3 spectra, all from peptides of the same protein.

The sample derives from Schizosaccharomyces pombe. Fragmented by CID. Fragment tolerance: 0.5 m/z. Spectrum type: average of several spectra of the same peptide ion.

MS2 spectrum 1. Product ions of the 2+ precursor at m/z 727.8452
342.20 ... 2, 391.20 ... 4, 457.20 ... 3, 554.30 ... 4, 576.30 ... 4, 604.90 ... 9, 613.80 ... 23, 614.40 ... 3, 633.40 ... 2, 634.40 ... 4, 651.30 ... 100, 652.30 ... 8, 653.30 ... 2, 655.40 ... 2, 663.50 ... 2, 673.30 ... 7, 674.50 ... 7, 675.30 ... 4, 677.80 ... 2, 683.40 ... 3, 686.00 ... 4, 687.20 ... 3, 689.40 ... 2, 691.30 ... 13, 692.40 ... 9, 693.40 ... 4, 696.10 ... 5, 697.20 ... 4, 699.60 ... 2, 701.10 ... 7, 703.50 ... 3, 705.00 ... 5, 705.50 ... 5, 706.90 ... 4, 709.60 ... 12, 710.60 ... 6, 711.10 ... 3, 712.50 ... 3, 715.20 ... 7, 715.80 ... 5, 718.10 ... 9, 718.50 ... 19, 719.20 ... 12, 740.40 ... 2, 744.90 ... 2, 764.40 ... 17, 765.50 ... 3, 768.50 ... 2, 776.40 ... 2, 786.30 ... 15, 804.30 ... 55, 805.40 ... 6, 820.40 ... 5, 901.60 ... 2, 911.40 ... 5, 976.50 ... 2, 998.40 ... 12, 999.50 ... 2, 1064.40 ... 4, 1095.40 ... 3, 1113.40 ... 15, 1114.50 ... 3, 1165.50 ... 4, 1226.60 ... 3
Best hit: DILDSM[Oxidation]IPYTDR
Confidence: very high
Labelled peaks:
342.20 ... 2 b3, 391.20 ... 4 y3, 457.20 ... 3 b4, 554.30 ... 4 y4, 576.30 ... 4 n/a, 604.90 ... 9 y10-H2O++, 613.80 ... 23 y10++, 614.40 ... 3 n/a, 633.40 ... 2 n/a, 634.40 ... 4 n/a, 651.30 ... 100 y5, 652.30 ... 8 y5 M+1, 653.30 ... 2 n/a, 655.40 ... 2 n/a, 663.50 ... 2 n/a, 673.30 ... 7 b6-H2O, 674.50 ... 7 n/a, 675.30 ... 4 n/a, 677.80 ... 2 n/a, 683.40 ... 3 n/a, 686.00 ... 4 n/a, 687.20 ... 3 n/a, 689.40 ... 2 n/a, 691.30 ... 13 b6, 692.40 ... 9 n/a, 693.40 ... 4 n/a, 696.10 ... 5 n/a, 697.20 ... 4 n/a, 699.60 ... 2 n/a, 701.10 ... 7 n/a, 703.50 ... 3 n/a, 705.00 ... 5 n/a, 705.50 ... 5 n/a, 706.90 ... 4 n/a, 709.60 ... 12 n/a, 710.60 ... 6 n/a, 711.10 ... 3 n/a, 712.50 ... 3 n/a, 715.20 ... 7 n/a, 715.80 ... 5 n/a, 718.10 ... 9 n/a, 718.50 ... 19 n/a, 719.20 ... 12 n/a, 740.40 ... 2 n/a, 744.90 ... 2 n/a, 764.40 ... 17 y6, 765.50 ... 3 y6 M+1, 768.50 ... 2 n/a, 776.40 ... 2 a7, 786.30 ... 15 b7-H2O, 804.30 ... 55 b7, 805.40 ... 6 b7 M+1, 820.40 ... 5 n/a, 901.60 ... 2 n/a, 911.40 ... 5 y7, 976.50 ... 2 n/a, 998.40 ... 12 y8, 999.50 ... 2 y8 M+1, 1064.40 ... 4 b9, 1095.40 ... 3 y9-H2O, 1113.40 ... 15 y9, 1114.50 ... 3 y9 M+1, 1165.50 ... 4 b10, 1226.60 ... 3 y10

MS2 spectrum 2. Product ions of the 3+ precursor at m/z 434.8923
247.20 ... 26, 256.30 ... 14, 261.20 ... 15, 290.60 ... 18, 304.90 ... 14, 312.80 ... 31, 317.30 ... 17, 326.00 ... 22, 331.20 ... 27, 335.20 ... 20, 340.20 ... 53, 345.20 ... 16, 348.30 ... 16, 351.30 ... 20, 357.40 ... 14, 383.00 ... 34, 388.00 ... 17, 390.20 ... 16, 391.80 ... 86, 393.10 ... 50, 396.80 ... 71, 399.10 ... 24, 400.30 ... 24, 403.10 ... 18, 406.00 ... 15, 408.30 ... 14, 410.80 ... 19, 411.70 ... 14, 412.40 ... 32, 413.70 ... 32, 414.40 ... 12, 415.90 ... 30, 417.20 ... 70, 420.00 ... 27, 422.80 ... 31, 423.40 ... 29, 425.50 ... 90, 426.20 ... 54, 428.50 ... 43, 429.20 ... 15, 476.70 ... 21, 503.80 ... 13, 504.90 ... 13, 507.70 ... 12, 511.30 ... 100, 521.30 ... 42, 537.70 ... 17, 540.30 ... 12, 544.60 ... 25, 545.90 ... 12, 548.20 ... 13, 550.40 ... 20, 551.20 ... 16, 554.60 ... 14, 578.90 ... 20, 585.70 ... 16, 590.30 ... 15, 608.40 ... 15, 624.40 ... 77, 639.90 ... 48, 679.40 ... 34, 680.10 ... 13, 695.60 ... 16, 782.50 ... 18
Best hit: GHGGVISALC[Carbamidomethyl]FGK
Confidence: very high
Labelled peaks:
247.20 ... 26 n/a, 256.30 ... 14 n/a, 261.20 ... 15 b6++, 290.60 ... 18 n/a, 304.90 ... 14 b7++, 312.80 ... 31 n/a, 317.30 ... 17 n/a, 326.00 ... 22 n/a, 331.20 ... 27 n/a, 335.20 ... 20 n/a, 340.20 ... 53 b8++, 345.20 ... 16 n/a, 348.30 ... 16 y6++, 351.30 ... 20 y3, 357.40 ... 14 n/a, 383.00 ... 34 n/a, 388.00 ... 17 n/a, 390.20 ... 16 b5-H2O, 391.80 ... 86 y7++, 393.10 ... 50 n/a, 396.80 ... 71 b9++, 399.10 ... 24 n/a, 400.30 ... 24 n/a, 403.10 ... 18 n/a, 406.00 ... 15 n/a, 408.30 ... 14 b5, 410.80 ... 19 n/a, 411.70 ... 14 n/a, 412.40 ... 32 n/a, 413.70 ... 32 n/a, 414.40 ... 12 n/a, 415.90 ... 30 n/a, 417.20 ... 70 n/a, 420.00 ... 27 n/a, 422.80 ... 31 n/a, 423.40 ... 29 n/a, 425.50 ... 90 n/a, 426.20 ... 54 n/a, 428.50 ... 43 n/a, 429.20 ... 15 precursor-H2O+++, 476.70 ... 21 b10++, 503.80 ... 13 n/a, 504.90 ... 13 n/a, 507.70 ... 12 n/a, 511.30 ... 100 y4, 521.30 ... 42 b6, 537.70 ... 17 n/a, 540.30 ... 12 n/a, 544.60 ... 25 n/a, 545.90 ... 12 n/a, 548.20 ... 13 n/a, 550.40 ... 20 b11++, 551.20 ... 16 n/a, 554.60 ... 14 n/a, 578.90 ... 20 b12++, 585.70 ... 16 n/a, 590.30 ... 15 n/a, 608.40 ... 15 b7, 624.40 ... 77 y5, 639.90 ... 48 n/a, 679.40 ... 34 b8, 680.10 ... 13 n/a, 695.60 ... 16 n/a, 782.50 ... 18 y7

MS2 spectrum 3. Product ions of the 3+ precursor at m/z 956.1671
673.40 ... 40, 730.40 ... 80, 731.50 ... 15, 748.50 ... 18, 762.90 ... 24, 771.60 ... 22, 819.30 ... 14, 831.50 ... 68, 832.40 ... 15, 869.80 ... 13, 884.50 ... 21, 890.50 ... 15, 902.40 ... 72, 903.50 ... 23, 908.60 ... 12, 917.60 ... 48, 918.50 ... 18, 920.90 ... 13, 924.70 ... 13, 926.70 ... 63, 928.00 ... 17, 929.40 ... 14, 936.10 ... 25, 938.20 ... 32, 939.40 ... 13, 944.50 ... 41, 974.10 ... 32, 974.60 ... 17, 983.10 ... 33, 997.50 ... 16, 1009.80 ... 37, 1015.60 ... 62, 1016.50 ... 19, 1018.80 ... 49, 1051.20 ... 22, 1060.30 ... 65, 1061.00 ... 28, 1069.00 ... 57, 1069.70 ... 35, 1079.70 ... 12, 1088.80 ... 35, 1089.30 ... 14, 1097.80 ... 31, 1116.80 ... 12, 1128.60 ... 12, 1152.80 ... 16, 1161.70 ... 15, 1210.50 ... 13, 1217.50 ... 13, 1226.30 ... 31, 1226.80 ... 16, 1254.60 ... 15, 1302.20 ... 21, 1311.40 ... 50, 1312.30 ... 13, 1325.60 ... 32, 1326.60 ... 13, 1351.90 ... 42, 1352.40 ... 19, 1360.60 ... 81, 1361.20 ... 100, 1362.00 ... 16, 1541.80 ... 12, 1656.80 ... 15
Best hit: AHETPVITM[Oxidation]TIDPTNTLLATGGAEGLVK
Confidence: very high
Labelled peaks:
673.40 ... 40 y7, 730.40 ... 80 y8, 731.50 ... 15 y8 M+1, 748.50 ... 18 b7, 762.90 ... 24 n/a, 771.60 ... 22 y16++, 819.30 ... 14 b15++, 831.50 ... 68 y9, 832.40 ... 15 y9 M+1, 869.80 ... 13 b16++, 884.50 ... 21 y10-H2O, 890.50 ... 15 n/a, 902.40 ... 72 y10, 903.50 ... 23 y10 M+1, 908.60 ... 12 n/a, 917.60 ... 48 b17-H2O++, 918.50 ... 18 n/a, 920.90 ... 13 n/a, 924.70 ... 13 n/a, 926.70 ... 63 b17++, 928.00 ... 17 n/a, 929.40 ... 14 n/a, 936.10 ... 25 y19++, 938.20 ... 32 n/a, 939.40 ... 13 n/a, 944.50 ... 41 n/a, 974.10 ... 32 b18-H2O++, 974.60 ... 17 n/a, 983.10 ... 33 b18++, 997.50 ... 16 n/a, 1009.80 ... 37 y20++, 1015.60 ... 62 y11, 1016.50 ... 19 y11 M+1, 1018.80 ... 49 b19++, 1051.20 ... 22 y21-H2O++, 1060.30 ... 65 y21++, 1061.00 ... 28 n/a, 1069.00 ... 57 b20++, 1069.70 ... 35 n/a, 1079.70 ... 12 n/a, 1088.80 ... 35 n/a, 1089.30 ... 14 n/a, 1097.80 ... 31 b21++, 1116.80 ... 12 y22++, 1128.60 ... 12 y12, 1152.80 ... 16 b23-H2O++, 1161.70 ... 15 b23++, 1210.50 ... 13 b11, 1217.50 ... 13 n/a, 1226.30 ... 31 b24++, 1226.80 ... 16 n/a, 1254.60 ... 15 b25++, 1302.20 ... 21 b26-H2O++, 1311.40 ... 50 b26++, 1312.30 ... 13 n/a, 1325.60 ... 32 b12, 1326.60 ... 13 b12 M+1, 1351.90 ... 42 n/a, 1352.40 ... 19 n/a, 1360.60 ... 81 b27++, 1361.20 ... 100 n/a, 1362.00 ... 16 n/a, 1541.80 ... 12 y16, 1656.80 ... 15 y17

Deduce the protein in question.
Probable U3 small nucleolar RNA-associated protein 13 (utp13, Q9USN3).

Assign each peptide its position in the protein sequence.
AHETPVITMTIDPTNTLLATGGAEGLVK (101-128), GHGGVISALCFGK (143-155), DILDSMIPYTDR (747-758).

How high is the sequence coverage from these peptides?
In residues: 53 of 777, or 7%.